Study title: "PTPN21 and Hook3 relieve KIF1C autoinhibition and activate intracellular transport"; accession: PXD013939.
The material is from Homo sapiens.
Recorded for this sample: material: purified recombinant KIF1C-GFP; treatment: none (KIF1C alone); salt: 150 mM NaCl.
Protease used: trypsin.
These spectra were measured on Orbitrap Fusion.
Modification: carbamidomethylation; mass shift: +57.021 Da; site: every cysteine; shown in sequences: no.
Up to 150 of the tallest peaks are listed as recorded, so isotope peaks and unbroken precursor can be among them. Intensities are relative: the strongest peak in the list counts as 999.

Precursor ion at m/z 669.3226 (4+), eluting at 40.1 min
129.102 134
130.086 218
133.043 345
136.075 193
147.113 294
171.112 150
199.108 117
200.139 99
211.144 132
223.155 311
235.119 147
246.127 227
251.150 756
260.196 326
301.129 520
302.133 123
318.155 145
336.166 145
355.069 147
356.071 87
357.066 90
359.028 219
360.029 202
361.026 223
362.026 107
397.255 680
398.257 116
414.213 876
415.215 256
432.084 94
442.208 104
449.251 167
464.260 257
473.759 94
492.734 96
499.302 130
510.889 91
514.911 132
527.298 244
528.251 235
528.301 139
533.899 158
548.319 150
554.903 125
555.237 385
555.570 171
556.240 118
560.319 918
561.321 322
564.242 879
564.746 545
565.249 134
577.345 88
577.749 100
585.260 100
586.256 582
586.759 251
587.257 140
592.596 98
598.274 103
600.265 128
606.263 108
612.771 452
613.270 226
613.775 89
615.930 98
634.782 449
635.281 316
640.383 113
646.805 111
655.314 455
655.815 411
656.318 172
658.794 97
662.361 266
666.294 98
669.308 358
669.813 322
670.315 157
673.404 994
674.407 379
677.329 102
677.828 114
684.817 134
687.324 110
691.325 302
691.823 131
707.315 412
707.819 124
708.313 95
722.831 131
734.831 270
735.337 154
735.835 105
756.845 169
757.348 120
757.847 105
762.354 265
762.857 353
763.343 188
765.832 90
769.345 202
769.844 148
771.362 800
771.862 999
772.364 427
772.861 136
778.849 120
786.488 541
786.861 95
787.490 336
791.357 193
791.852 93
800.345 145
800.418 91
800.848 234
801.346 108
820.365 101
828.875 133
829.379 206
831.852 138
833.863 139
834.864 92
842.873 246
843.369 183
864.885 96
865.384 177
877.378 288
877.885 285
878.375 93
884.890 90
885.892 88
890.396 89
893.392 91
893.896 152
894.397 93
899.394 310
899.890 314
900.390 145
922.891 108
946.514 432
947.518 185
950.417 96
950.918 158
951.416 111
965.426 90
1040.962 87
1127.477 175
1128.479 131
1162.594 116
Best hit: TPHLVNLNEDPLMSECLLYHIK + a calcium ion in place of two protons (+37.947 Da) (site open)
Estimated confidence: 90%
Alternatives: -
Protein: Kinesin-like protein KIF1C (KIF1C, O43896)
Protein positions: 498-519
Precursor neutral mass: 2673.261 Da
Peak identities: 147.113 = y1+, 260.196 = y2+, 397.255 = y3+, 560.319 = y4+, 673.404 = y5+, 786.488 = y6+, 946.514 = y7+, 473.759 = y7++, 1162.594 = y9+, 828.875 = y13++, 893.392 = y14++, 950.417 = y15++, 199.108 = b2+, 336.166 = b3+, 449.251 = b4+, 548.319 = b5+, 662.361 = b6+, 586.256 = b10++, 634.782 = b11++, 691.325 = b12++, 756.845 = b13++, 864.885 = b15++, 129.102 = y1-H2O+, 130.086 = y1-NH3+, 820.365 = y13-NH3++, 884.890 = y14-NH3++, 318.155 = b3-H2O+, 791.357 = b14-H2O++, 171.112 = a2+, 414.213 = internal LYH, 464.260 = internal HLVN, 527.298 = internal LLYH, 133.043 = imm. C(cam), 136.075 = imm. Y, 398.257 = y3+ 13C, 415.215 = internal LYH 13C, 528.301 = internal LLYH 13C, 561.321 = y4+ 13C, 586.759 = b10++ 13C, 587.257 = b10++ 13C2, 635.281 = b11++ 13C, 674.407 = y5+ 13C, 691.823 = b12++ 13C, 757.348 = b13++ 13C, 757.847 = b13++ 13C2, 787.490 = y6+ 13C, 791.852 = b14-H2O++ 13C, 829.379 = y13++ 13C, 865.384 = b15++ 13C, 893.896 = y14++ 13C, 894.397 = y14++ 13C2, 947.518 = y7+ 13C, 950.918 = y15++ 13C, 951.416 = y15++ 13C2